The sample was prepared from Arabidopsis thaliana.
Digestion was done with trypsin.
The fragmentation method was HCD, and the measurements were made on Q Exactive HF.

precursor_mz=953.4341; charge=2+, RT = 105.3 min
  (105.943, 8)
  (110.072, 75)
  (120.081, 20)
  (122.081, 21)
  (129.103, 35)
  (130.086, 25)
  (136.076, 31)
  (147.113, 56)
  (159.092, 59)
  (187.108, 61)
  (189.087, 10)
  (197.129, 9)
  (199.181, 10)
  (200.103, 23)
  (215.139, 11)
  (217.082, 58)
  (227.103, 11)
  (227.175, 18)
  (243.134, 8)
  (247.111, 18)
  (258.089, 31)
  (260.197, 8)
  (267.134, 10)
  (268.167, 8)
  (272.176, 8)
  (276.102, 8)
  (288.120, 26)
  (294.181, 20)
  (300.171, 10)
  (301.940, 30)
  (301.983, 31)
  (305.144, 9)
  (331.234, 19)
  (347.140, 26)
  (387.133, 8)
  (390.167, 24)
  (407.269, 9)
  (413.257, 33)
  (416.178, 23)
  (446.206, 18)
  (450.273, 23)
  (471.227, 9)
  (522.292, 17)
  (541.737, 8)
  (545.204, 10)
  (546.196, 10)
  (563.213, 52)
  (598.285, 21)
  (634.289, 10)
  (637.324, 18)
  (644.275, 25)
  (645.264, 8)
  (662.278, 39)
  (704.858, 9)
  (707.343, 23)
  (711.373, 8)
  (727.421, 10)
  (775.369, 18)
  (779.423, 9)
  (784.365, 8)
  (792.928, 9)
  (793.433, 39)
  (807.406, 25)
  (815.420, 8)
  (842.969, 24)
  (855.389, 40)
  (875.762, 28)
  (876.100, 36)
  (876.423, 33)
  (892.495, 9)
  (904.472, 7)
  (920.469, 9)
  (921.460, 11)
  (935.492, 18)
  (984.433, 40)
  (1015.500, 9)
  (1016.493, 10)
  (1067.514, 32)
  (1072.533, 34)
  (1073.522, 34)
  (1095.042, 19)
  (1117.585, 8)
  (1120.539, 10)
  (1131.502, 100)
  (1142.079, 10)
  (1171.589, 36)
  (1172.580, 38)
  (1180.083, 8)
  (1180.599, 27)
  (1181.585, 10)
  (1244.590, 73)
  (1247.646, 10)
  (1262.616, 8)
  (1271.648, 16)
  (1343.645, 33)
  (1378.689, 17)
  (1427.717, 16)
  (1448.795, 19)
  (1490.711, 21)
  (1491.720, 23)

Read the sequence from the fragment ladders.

The precursor has m/z 953.4341 and charge 2+, which gives a neutral mass of 1904.854 Da.

y fragments, read from the C-terminus, starting with one water and one proton (19.018):
y1 147.113: +128.095 = K
y2 294.181: +147.068 = F
y3 407.269: +113.088 = L/I
y4 522.292: +115.023 = D
y5 637.324: +115.032 = D
y6 784.365: +147.041 = M(+15.99)
y7 855.389: +71.024 = A
y8 984.433: +129.044 = E
y9 1131.502: +147.069 = F
y10 1244.590: +113.088 = L/I
y11 1343.645: +99.055 = V
From the final y ion to the whole peptide (MH+): 562.22 = a stretch of undetermined residues

The b series goes from the N-terminus, and its starting value is a proton (1.007):
b2 217.082: +216.075 = a gap consistent with D + T, or E + S
b3 288.120: +71.038 = A
b4 416.178: +128.058 = Q
b5 563.213: +147.035 = M(+15.99)
b6 662.278: +99.065 = V
b7 775.369: +113.091 = L/I

Putting the steps together: <gap 216.075>AQM[Oxidation]VLFEAM[Oxidation]DDLFK. This is not a full sequence. L is written for L/I.

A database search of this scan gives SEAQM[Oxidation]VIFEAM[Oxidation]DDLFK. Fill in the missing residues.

- SE: calculated 216.075, observed 216.075
The peptide's calculated mass is 1904.854 Da.

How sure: 99%
Assignments: 120.081 (imm F), 129.103 (y1-H2O), 130.086 (y1-NH3), 147.113 (y1), 189.087 (a2), 217.082 (b2), 288.120 (b3), 294.181 (y2), 347.140 (int. AQM[Oxidation]), 407.269 (y3), 416.178 (b4), 446.206 (int. AQM[Oxidation]V), 522.292 (y4), 545.204 (b5-H2O), 546.196 (b5-NH3), 563.213 (b5), 598.285 (b6-CH4SO), 634.289 (a6), 637.324 (y5), 644.275 (b6-H2O), 645.264 (b6-NH3), 662.278 (b6), 775.369 (b7), 784.365 (y6), 855.389 (y7), 984.433 (y8), 1131.502 (y9), 1244.590 (y10), 1343.645 (y11), 1490.711 (y12), 1491.720 (y12 iso1)